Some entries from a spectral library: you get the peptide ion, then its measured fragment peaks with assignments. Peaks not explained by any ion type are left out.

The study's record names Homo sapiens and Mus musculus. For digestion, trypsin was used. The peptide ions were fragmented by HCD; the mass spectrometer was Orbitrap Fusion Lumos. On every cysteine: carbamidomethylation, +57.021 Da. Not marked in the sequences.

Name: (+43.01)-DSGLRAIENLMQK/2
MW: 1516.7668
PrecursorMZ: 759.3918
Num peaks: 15
147.113 389 y1
258.145 313 y2-NH3
275.172 234 y2
406.212 185 y3
680.373 652 y12++
680.876 999 y12++ M+1
738.389 515 b7-H2O
750.879 248 p-NH3++
885.442 158 b8
999.485 336 b9
1085.573 155 y9-NH3
1112.569 323 b10
1113.571 332 b10 M+1
1243.608 302 b11
1359.732 308 y12
Estimated probability: 85%

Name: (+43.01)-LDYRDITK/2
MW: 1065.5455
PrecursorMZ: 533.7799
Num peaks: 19
147.113 561 y1
157.097 89 b1
230.150 99 y2-H2O
248.161 388 y2
361.245 241 y3
398.222 999 y6++
455.735 148 y7++
524.774 136 p-H2O++
525.268 319 p-NH3++
706.315 614 b5
791.404 119 a6
795.435 174 y6
819.398 444 b6
892.450 167 y7-H2O
893.437 106 y7-NH3
902.435 151 b7-H2O
903.421 106 b7-NH3
910.461 480 y7
920.445 458 b7
Estimated probability: 90%